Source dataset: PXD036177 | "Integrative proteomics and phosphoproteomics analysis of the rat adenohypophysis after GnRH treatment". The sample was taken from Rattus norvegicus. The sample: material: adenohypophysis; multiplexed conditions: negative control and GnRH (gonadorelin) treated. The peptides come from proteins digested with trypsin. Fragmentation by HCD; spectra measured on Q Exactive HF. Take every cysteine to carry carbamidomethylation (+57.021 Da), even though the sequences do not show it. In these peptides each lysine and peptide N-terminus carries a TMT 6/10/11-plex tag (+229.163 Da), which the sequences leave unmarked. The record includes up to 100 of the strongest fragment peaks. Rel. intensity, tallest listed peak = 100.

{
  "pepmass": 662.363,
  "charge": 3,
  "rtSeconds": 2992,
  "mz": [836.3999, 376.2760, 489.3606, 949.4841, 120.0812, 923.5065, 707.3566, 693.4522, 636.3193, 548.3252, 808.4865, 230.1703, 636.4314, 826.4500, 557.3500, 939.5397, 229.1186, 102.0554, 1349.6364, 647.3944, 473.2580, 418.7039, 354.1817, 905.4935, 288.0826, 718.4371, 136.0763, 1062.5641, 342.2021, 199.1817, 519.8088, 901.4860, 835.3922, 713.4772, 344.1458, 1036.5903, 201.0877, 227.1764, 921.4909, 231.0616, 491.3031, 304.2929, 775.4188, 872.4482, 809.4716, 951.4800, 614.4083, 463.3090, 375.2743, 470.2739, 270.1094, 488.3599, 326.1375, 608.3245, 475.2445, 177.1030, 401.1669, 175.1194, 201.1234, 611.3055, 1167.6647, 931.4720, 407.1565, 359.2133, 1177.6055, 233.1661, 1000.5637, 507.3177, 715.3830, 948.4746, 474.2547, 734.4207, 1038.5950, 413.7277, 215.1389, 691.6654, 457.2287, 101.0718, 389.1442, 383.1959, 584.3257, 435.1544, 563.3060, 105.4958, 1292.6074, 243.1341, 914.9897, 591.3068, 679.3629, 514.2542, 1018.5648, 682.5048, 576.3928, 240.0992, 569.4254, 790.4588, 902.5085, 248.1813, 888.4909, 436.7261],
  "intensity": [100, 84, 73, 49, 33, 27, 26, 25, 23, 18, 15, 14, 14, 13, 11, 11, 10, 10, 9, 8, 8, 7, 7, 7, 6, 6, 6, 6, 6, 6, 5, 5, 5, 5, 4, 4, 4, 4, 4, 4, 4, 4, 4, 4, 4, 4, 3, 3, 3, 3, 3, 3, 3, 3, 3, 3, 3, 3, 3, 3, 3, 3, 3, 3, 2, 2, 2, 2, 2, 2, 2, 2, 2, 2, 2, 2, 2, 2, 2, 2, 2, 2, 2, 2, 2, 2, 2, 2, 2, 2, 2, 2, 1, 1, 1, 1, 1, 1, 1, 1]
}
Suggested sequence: ENYAELLDDGFLK
Chance of being right: 99%
PTMs: only the fixed ones; Chemical formula: C85[13C]8H143N17[15N]2O28; Intensity explained: 74%; Backbone bonds with an ion: 12 of 12
Peak assignments: 102.0554 (immonium E) | 120.0812 (immonium F) | 136.0763 (immonium Y) | 199.1817 (int LL-CO) | 201.0877 (int AE) | 201.1234 (int LD-CO) | 215.1389 (int EL-CO) | 227.1764 (int LL) | 229.1186 (int LD) | 230.1703 (cleaved tag) | 231.0616 (int DD) | 243.1341 (int EL) | 288.0826 (int DDG) | 342.2021 (int LLD) | 344.1458 (int LDD) | 359.2133 (b1) | 376.2760 (y1) | 401.1669 (int LDDG) | 435.1544 (int DDGF) | 457.2287 (int LLDD) | 473.2580 (b2) | 489.3606 (y2) | 608.3245 (a3) | 636.3193 (b3) | 636.4314 (y3) | 679.3629 (a4) | 693.4522 (y4) | 707.3566 (b4) | 790.4588 (y5-H2O) | 808.4865 (y5) | 836.3999 (b5) | 905.4935 (y6-H2O) | 921.4909 (a6) | 923.5065 (y6) | 931.4720 (b6-H2O) | 949.4841 (b6) | 1036.5903 (y7) | 1062.5641 (b7) | 1177.6055 (b8) | 1292.6074 (b9) | 1349.6364 (b10)